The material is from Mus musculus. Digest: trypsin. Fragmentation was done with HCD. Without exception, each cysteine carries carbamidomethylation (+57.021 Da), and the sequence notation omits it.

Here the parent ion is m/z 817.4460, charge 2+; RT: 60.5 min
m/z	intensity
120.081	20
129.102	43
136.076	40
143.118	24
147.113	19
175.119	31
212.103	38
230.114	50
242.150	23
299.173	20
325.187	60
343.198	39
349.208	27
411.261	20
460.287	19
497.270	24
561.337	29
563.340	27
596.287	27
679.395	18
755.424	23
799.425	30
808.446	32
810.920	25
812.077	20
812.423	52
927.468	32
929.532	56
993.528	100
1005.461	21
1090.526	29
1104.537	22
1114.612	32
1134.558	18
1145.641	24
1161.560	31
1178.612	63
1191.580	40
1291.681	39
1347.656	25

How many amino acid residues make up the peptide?
Number of residues: 15.

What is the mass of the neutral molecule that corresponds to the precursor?
Using (m/z − 1.00728) × 2, the mass is 1632.877 Da.

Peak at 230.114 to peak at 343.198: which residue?
Delta = 113.084; match: leucine or isoleucine (L/I) (residue mass 113.084).

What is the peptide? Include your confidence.
QTIIGQPM(ox)SVTITTK, firm, 99%

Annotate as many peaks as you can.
[(129.102, "y1-H2O"), (147.113, "y1"), (212.103, "b2-H2O"), (230.114, "b2"), (299.173, "int. IGQ"), (325.187, "b3-H2O"), (343.198, "b3"), (349.208, "y3"), (497.270, "y9 2+"), (563.340, "y5"), (808.446, "parent-H2O 2+"), (929.532, "y9-CH4SO"), (993.528, "y9"), (1114.612, "y11-CH4SO"), (1178.612, "y11"), (1291.681, "y12")]